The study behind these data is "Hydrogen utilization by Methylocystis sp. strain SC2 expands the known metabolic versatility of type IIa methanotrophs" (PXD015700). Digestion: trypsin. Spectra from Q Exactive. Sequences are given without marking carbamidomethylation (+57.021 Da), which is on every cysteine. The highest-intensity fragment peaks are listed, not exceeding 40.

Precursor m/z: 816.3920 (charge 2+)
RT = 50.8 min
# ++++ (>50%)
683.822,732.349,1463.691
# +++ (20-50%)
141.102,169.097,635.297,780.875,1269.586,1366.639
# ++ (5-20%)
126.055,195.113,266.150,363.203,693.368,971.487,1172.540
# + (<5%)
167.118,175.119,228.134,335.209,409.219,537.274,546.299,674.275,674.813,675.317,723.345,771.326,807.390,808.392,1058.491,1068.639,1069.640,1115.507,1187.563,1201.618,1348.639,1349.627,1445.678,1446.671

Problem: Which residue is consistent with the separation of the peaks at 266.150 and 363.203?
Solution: The interval measures 97.053 and matches proline (P), residue mass 97.053.

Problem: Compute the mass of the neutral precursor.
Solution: The value is 1630.769 Da, the product of (m/z − 1.00728) and 2.

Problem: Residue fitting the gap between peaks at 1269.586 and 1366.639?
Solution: The residue mass of proline (P) is 97.053, which matches the gap of 97.053.

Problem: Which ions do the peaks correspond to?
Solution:
141.102 → a2+
167.118 → internal PP-CO
169.097 → b2+
175.119 → y1+
195.113 → internal PP
228.134 → internal VQ
266.150 → b3+
335.209 → a4+
363.203 → b4+
409.219 → y3+
537.274 → y4+
635.297 → y12++
674.813 → y13-H2O++
675.317 → y13-H2O++ iso1
683.822 → y13++
693.368 → y6+
723.345 → y14-H2O++
732.349 → y14++
780.875 → y15++
807.390 → parent-H2O++
808.392 → y7+
1058.491 → y9+
1115.507 → y10+
1172.540 → y11+
1269.586 → y12+
1348.639 → y13-H2O+
1366.639 → y13+
1445.678 → y14-H2O+
1446.671 → y14-NH3+
1463.691 → y14+

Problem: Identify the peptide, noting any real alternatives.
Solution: APPPPGGSYDGVQSFR
Confidence: 99%
Could also be: -

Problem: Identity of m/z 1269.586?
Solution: The peak at m/z 1269.586 is assigned to y12+, which represents the last 12 residues (PGGSYDGVQSFR), charge 1+.

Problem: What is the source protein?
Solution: Energy transducer TonB (EHO51_12995, A0A3G8M6F1, Methylocystis rosea), residues 156 to 171 (shared; other genes: 1).